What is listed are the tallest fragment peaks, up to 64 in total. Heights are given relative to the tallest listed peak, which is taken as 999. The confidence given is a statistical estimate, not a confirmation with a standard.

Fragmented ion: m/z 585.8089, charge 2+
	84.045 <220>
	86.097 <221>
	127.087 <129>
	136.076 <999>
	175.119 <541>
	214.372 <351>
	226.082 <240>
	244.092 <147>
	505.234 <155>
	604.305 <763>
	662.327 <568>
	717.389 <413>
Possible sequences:
* ADGPLIVQSDR | 99%
Modifications: none
Molecular formula: C49H83N15O18
Theoretical neutral mass: 1169.6041 Da
Mass error: -0.7 ppm
Explained intensity: 57%
Backbone bonds with an ion: 5 of 10
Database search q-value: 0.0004
Neutral mass: 1169.603 Da
Matched peaks:
84.045 → immonium Q-NH3
86.097 → immonium L/I
175.119 → y1
226.082 → b3-H2O
244.092 → b3
505.234 → y4
604.305 → y5
717.389 → y6

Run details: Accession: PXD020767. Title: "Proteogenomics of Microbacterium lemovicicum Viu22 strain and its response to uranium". Source organism: Microbacterium sp. LEw-1055. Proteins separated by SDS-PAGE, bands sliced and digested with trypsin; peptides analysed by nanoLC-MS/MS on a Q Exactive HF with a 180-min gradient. Sample conditions: strain: Viu22. Protein digestion was performed with trypsin. Analysis was carried out on Q Exactive HF.